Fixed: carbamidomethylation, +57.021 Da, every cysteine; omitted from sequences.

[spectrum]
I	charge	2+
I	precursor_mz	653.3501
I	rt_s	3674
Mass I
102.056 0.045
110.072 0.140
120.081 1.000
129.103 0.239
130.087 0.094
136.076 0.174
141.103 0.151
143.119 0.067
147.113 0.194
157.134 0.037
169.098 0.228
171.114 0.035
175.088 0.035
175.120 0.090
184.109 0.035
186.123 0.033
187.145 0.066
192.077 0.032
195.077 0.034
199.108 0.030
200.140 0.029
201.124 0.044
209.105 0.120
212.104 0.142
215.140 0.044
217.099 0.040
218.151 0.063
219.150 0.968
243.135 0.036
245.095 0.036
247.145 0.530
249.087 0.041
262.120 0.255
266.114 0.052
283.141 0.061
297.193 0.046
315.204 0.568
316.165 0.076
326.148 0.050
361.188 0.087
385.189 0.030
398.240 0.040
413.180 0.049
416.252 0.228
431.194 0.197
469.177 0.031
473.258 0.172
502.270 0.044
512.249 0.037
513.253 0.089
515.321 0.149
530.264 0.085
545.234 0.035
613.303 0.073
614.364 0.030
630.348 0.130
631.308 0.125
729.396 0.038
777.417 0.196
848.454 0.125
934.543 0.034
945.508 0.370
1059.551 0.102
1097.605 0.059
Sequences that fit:
* VFNPAFDVTPAK (99%)
Mods: none; Elemental formula: C62H92N14O17; Calculated monoisotopic mass: 1304.6765 Da; Precursor mass error: +7.0 ppm; Matched intensity: 80%; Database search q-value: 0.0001; Source protein: Methylthioribose-1-phosphate isomerase (mtnA, A0A2C9CD35); Taxon: Kuenenia stuttgartiensis; Neutral mass: 1304.686 Da
Fragment matches: y1 = 147.113; y2 = 218.151; y3 = 315.204; y4 = 416.252; y5 = 515.321; y6 = 630.348; y7 = 777.417; y8 = 848.454; y9 = 945.508; y9++ = 473.258; y10 = 1059.551; b2 = 247.145; b3 = 361.188; y1-H2O = 129.103; y1-NH3 = 130.087; y2-H2O = 200.140; y2-NH3 = 201.124; y3-H2O = 297.193; y4-H2O = 398.240; b5-NH3 = 512.249; a2 = 219.150; int PA-CO = 141.103; int PA = 169.098; int TP-CO = 171.114; int NP-CO = 184.109; int TP = 199.108; int NP = 212.104; int FN = 262.120; int NPA = 283.141; int PAF = 316.165; int PAFD = 431.194; int PAFDV = 530.264; int PAFDVT = 631.308; Imm-F = 120.081

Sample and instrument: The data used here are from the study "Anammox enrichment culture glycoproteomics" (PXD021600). Species in the dataset: Candidatus Kuenenia stuttgartensis and Candidatus Brocadia sapporoensis. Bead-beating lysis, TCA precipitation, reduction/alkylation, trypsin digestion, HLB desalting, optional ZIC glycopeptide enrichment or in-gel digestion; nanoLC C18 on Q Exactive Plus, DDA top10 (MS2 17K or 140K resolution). Experimental condition: material: enrichment culture biomass. Proteins were proteolysed with trypsin. Fragmentation technique: HCD.